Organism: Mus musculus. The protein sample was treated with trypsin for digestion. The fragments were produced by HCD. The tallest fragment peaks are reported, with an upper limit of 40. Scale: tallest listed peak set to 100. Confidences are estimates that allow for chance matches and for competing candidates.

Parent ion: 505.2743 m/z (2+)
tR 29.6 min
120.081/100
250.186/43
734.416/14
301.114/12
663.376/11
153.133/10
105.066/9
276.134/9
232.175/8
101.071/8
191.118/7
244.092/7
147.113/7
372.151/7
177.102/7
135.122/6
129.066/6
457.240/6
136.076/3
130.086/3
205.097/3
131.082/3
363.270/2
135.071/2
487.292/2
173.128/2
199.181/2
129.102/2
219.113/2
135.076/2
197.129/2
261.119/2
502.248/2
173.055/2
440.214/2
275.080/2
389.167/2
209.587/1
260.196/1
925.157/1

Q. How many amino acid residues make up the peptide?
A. Its length is 10 residues.

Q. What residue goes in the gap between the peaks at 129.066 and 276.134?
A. A gap of 147.068 fits phenylalanine (F), residue mass 147.068.

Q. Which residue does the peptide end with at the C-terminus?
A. The residue is lysine (K).

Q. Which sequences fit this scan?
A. AGFAGDQIPK[Label:13C(6)] (0.99)

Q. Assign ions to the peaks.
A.
ion	m/z
a2	101.071
immonium F	120.081
b2	129.066
y1-H2O	135.122
y1	153.133
GD internal	173.055
GF-CO internal	177.102
FA-CO internal	191.118
GF internal	205.097
FA internal	219.113
y2-H2O	232.175
DQ internal	244.092
y2	250.186
b3	276.134
GDQ internal	301.114
y3	363.270
AGDQ internal	372.151
y6	663.376
y7	734.416